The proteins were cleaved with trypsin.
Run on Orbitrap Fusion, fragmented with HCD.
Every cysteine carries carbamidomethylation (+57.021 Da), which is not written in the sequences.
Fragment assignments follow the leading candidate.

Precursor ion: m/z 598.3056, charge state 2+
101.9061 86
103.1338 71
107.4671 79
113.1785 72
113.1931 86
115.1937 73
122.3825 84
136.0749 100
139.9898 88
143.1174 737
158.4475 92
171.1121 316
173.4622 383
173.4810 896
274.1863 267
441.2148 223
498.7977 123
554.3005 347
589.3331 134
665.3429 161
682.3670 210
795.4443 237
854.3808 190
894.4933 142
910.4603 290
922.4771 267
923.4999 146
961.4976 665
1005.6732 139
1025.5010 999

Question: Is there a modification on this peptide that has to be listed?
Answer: Yes. Modification list: oxidation on M9.

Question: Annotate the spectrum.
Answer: y3+ +FM(ox)K at 441.2148, y4+ +L at 554.3005, y5+ +Q at 682.3670, y6+ +L at 795.4443, y7+ +D at 910.4603, y8+ +D at 1025.5010, b2+ +AV at 171.1121, y5-NH3+ at 665.3429, y8-CH4SO+ at 961.4976, a2+ at 143.1174

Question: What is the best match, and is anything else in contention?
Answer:
- AVDDLQLFM(ox)K (prob. 99%)

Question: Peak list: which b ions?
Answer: b2.

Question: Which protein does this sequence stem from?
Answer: Tubulin-specific chaperone A (alp31, B6K206), residues 72 to 81.

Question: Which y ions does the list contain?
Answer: y3, y4, y5, y6, y7 and y8.

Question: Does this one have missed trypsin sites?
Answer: The peptide contains none.